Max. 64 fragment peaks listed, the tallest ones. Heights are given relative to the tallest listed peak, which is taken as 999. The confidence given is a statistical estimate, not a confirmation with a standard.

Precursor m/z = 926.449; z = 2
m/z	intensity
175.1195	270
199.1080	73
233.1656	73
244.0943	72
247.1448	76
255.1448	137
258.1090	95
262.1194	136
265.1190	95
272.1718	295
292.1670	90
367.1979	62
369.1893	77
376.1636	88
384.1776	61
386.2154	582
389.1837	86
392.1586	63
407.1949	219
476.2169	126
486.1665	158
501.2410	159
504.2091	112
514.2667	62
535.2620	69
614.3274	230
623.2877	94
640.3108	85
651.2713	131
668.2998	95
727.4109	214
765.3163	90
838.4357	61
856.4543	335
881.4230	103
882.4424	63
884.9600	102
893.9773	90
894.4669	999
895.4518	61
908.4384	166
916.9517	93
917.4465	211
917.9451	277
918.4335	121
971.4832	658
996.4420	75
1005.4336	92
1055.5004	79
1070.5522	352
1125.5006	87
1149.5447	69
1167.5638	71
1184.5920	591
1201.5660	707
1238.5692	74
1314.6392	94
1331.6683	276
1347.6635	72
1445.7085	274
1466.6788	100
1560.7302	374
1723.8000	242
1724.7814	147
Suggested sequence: KYDNFNVDEIIDNPR
Assignment confidence: secure
Close rivals: none close
Calculated monoisotopic mass: 1850.8799 Da
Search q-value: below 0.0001
Protein: Uncharacterized protein (692619, A0A8R2M5A9)
Position in protein: 55-69
Protein's organism: Bombyx mori
Observed mass: 1850.883 Da
Marked peaks: y_1 at 175.1195; y_2-NH3 at 255.1448; NF internal at 262.1194; y_2 at 272.1718; b_2 at 292.1670; y_3-NH3 at 369.1893; NFN internal at 376.1636; y_3 at 386.2154; b_3-H2O at 389.1837; b_3 at 407.1949; FNVD internal at 476.2169; y_4 at 501.2410; b_4-NH3 at 504.2091; y_5 at 614.3274; a_5 at 640.3108; b_5-NH3 at 651.2713; b_5 at 668.2998; y_6 at 727.4109; b_6-NH3 at 765.3163; y_7-H2O at 838.4357; y_7 at 856.4543; b_7 at 881.4230; parent-H2O++ at 917.4465; parent-NH3++ at 917.9451; y_8 at 971.4832; b_8 at 996.4420; y_9 at 1070.5522; b_9 at 1125.5006; y_10-NH3 at 1167.5638; y_10 at 1184.5920; b_10 at 1238.5692; y_11-NH3 at 1314.6392; y_11 at 1331.6683; y_12 at 1445.7085; b_12 at 1466.6788; y_13 at 1560.7302; y_14 at 1723.8000

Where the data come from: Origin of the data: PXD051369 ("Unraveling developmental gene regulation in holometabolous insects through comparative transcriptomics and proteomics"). Species: Bombyx mori. Sample conditions: material: whole animal; time: pupa, day 3 post-pupation; stage: pupa. enzyme=trypsin. Measured on Orbitrap Exploris 480 (HCD).